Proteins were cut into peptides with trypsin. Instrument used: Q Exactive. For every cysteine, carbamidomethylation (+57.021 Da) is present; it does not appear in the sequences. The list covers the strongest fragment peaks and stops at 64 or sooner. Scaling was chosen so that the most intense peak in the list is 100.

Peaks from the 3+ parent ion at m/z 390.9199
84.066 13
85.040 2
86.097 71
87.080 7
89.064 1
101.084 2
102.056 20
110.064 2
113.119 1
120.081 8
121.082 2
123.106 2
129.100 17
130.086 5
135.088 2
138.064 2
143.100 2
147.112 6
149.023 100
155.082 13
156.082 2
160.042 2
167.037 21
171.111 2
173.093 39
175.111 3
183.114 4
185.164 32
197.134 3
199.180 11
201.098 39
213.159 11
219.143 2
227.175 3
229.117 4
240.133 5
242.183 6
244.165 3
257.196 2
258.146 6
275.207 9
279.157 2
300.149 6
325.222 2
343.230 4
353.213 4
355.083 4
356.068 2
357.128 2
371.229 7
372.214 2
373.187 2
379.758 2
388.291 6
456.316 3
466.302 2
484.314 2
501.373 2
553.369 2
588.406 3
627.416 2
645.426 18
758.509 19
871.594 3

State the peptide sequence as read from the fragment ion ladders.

The precursor at m/z 390.9199, charge 3+, has a neutral mass of 1169.738 Da.

y ions, from the C-terminus, starting at water plus a proton (19.018):
y1 147.112: +128.094 = K
y2 275.207: +128.095 = K
y3 388.291: +113.084 = L/I
y4 501.373: +113.082 = L/I
y5 588.406: +87.033 = S
y6 645.426: +57.020 = G
y7 758.509: +113.083 = L/I
y8 871.594: +113.085 = L/I
What is left from the last y ion to MH+: 299.15 = possibly L/I + W (order not shown)

These steps get as far as (299.15 Da)LLGSLLKK, leaving the gaps open. Leu and Ile weigh the same, so both are written L.

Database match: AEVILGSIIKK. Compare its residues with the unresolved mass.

AEV weighs 299.148, for the gap of 299.15.
The whole peptide comes to 1169.738 Da, against 1169.738 measured.

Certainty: almost certain, 99%
Fragment annotation: 86.10 imm L/I | 102.06 imm E | 129.10 y1-H2O | 130.09 y1-NH3 | 147.11 y1 | 173.09 a2 | 240.13 int. LGS-H2O | 257.20 y2-H2O | 258.15 int. LGS | 275.21 y2 | 371.23 int. ILGS | 379.76 y7++ | 388.29 y3 | 501.37 y4 | 588.41 y5 | 627.42 y6-H2O | 645.43 y6 | 758.51 y7 | 871.59 y8